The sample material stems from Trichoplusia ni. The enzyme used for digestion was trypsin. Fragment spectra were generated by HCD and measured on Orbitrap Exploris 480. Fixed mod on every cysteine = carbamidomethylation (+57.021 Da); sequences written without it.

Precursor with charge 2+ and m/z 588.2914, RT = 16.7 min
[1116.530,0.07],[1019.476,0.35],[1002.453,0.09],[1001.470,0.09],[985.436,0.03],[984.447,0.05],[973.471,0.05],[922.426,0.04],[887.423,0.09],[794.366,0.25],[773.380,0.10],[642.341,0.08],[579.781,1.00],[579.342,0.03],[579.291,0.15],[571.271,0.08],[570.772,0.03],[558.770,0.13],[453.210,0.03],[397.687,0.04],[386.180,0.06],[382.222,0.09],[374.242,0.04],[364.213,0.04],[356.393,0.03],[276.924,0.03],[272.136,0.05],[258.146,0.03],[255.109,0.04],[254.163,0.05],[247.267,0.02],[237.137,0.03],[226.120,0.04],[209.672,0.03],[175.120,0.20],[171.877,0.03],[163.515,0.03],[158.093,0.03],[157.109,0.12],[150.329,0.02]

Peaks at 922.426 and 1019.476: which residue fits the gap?
Peak-to-peak difference 97.050; matches proline (P), residue mass 97.053.

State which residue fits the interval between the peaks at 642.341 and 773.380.
The gap amounts to 131.039; the matching residue is methionine (M) at residue mass 131.040.

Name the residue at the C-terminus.
Arginine, i.e. R.

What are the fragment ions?
precursor-NH3²⁺	579.781
y_8	1019.476
y_6	794.366
y_1	175.120
precursor-H2O²⁺	579.291
y_1-H2O	157.109
b_6	773.380
b_7	887.423
b_8	1001.470
b_3	382.222
y_8-NH3	1002.453
b_5	642.341
y_3-NH3	386.180
a_8	973.471
b_2	254.163
y_2-NH3	272.136
b_8-NH3	984.447
int PQ	226.120
y_7	922.426
b_3-H2O	364.213
y_6²⁺	397.687
b_2-NH3	237.137
y_1-NH3	158.093

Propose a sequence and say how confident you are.
1. RPQPYMNNR, 0.99

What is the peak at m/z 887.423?
That's b_7 at m/z 887.423, in other words the first 7 residues (RPQPYMN), charge 1+.